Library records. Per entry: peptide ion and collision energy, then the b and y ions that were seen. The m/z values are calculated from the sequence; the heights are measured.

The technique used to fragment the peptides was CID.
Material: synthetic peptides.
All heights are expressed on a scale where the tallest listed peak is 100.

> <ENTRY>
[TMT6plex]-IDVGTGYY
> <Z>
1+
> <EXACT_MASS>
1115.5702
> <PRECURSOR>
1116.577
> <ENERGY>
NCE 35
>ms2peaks
343.254 (10) b1
458.281 (95) b2
557.350 (41) b3
614.371 (26) b4
715.419 (27) b5
772.440 (52) b6
774.330 (2) y7
935.504 (100) b7
//

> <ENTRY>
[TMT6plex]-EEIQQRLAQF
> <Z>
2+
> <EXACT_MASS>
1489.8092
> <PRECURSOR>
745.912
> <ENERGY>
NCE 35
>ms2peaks
294.145 (2) y2
359.213 (20) b1
365.182 (2) y3
488.255 (45) b2
507.283 (37) b6++
563.825 (18) b7++
599.343 (42) b8++
601.339 (30) b3
634.367 (10) y5
663.372 (100) b9++
729.398 (36) b4
762.426 (10) y6
857.457 (17) b5
890.484 (19) y7
1003.568 (38) y8
1013.558 (4) b6
1126.642 (2) b7
1132.611 (28) y9
1197.679 (11) b8
//

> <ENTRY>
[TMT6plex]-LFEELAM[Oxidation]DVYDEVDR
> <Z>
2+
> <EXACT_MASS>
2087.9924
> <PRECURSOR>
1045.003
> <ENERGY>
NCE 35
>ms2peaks
343.254 (22) b1
389.214 (19) y3
490.323 (10) b2
505.725 (9) y8++
518.257 (81) y4
614.761 (17) y10++
619.365 (34) b3
633.284 (47) y5
671.303 (12) y11++
748.408 (31) b4
796.347 (24) y6
800.346 (2) y13++
861.492 (36) b5
873.880 (17) y14++
895.416 (100) y7
932.529 (93) b6
1010.443 (21) y8
1079.564 (12) b7
1157.478 (14) y9
1194.591 (66) b8
1228.515 (21) y10
1293.660 (52) b9
1341.599 (12) y11
1456.723 (14) b10
1470.642 (21) y12
1571.750 (34) b11
1599.684 (19) y13
1700.793 (12) b12
1746.753 (3) y14
1914.888 (34) b14
//

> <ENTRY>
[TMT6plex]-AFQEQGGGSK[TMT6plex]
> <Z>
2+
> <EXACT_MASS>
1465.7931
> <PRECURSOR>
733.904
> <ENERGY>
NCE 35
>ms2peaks
301.207 (42) b1
317.690 (4) y5++
376.276 (73) y1
448.276 (35) b2
463.308 (15) y2
520.329 (19) y3
576.334 (58) b3
577.351 (54) y4
583.804 (19) y9++
634.372 (88) y5
705.377 (100) b4
762.431 (38) y6
833.435 (38) b5
890.457 (23) b6
891.473 (65) y7
947.478 (19) b7
1004.500 (15) b8
1019.532 (27) y8
1091.532 (27) b9
1166.600 (46) y9
//

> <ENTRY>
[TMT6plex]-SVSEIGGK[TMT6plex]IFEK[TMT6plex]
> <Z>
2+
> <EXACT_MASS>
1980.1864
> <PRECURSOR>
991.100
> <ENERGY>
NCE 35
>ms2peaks
317.202 (5) b1
376.276 (18) y1
416.271 (5) b2
503.303 (6) b3
505.318 (7) y2
590.379 (4) y6++
608.869 (7) b8++
618.889 (6) y7++
632.345 (100) b4
652.387 (20) y3
665.411 (6) b9++
675.431 (24) y8++
738.945 (5) b10++
739.953 (3) y9++
745.429 (70) b5
765.471 (15) y4
783.469 (9) y10++
802.451 (15) b6
803.466 (23) b11++
833.003 (15) y11++
859.472 (6) b7
1122.729 (4) y5
1179.750 (12) y6
1216.730 (17) b8
1236.772 (42) y7
1329.814 (12) b9
1349.856 (22) y8
1476.883 (8) b10
1478.898 (5) y9
1565.930 (12) y10
1605.925 (19) b11
1664.999 (2) y11
//

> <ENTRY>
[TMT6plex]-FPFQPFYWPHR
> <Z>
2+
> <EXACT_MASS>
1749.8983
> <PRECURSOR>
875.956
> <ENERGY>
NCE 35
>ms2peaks
377.239 (36) b1
409.231 (7) y3
474.291 (2) b2
595.310 (7) y4
621.360 (5) b3
687.841 (5) y10++
749.418 (23) b4
758.373 (4) y5
788.901 (2) b10++
846.471 (5) b5
905.442 (2) y6
993.540 (3) b6
1002.494 (33) y7
1130.553 (5) y8
1156.603 (9) b7
1277.621 (4) y9
1342.682 (15) b8
1374.674 (100) y10
1576.794 (9) b10
//

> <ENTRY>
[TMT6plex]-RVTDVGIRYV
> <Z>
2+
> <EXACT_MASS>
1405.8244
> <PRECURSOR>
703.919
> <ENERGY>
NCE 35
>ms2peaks
281.150 (4) y2
304.182 (1) y5++
386.271 (36) b1
400.745 (3) b5++
429.256 (4) b6++
437.251 (8) y3
485.340 (12) b2
550.335 (12) y4
563.848 (100) b8++
586.387 (26) b3
607.356 (87) y5
645.380 (82) b9++
706.425 (17) y6
800.483 (5) b5
821.452 (8) y7
857.504 (4) b6
922.499 (7) y8
970.588 (9) b7
1021.568 (28) y9
//

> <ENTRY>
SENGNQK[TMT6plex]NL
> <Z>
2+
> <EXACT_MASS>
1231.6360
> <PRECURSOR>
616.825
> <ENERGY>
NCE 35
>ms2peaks
217.082 (6) b2
246.145 (14) y2
331.125 (5) b3
388.146 (8) b4
423.256 (4) y5++
451.766 (2) y6++
494.256 (26) b7++
502.189 (16) b5
508.788 (100) y7++
551.278 (93) b8++
573.309 (14) y8++
603.403 (55) y3
630.248 (10) b6
731.461 (35) y4
845.504 (13) y5
902.526 (23) y6
987.506 (31) b7
1016.569 (9) y7
//

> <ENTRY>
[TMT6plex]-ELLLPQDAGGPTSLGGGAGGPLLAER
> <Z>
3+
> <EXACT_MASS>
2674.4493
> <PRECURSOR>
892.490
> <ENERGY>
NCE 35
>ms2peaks
304.162 (3) y2
359.213 (2) b1
375.199 (13) y3
472.297 (4) b2
488.283 (7) y4
527.786 (2) y12++
584.328 (2) y13++
585.381 (18) b3
601.367 (1) y5
627.844 (2) y14++
698.465 (100) b4
755.441 (48) y7
783.915 (4) y18++
795.518 (2) b5
812.462 (45) y8
876.947 (4) y20++
883.500 (8) y9
923.576 (10) b6
940.521 (9) y10
997.543 (12) y11
1038.603 (8) b7
1054.564 (28) y12
1102.587 (2) y24++
1109.640 (15) b8
1159.129 (1) y25++
1166.662 (17) b9
1167.648 (18) y13
1223.683 (19) b10
1254.680 (2) y14
1421.784 (3) b12
1508.816 (1) b13
1509.802 (2) y17
1621.900 (2) b14
//

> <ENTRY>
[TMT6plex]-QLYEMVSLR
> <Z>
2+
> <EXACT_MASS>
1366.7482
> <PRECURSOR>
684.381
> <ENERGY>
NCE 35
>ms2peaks
288.203 (3) y2
358.229 (64) b1
375.235 (6) y3
471.313 (35) b2
474.303 (9) y4
505.771 (3) y8++
605.344 (78) y5
634.376 (42) b3
734.387 (20) y6
763.419 (100) b4
894.459 (59) b5
897.450 (56) y7
993.528 (48) b6
1010.534 (70) y8
1080.560 (28) b7
1193.644 (9) b8
//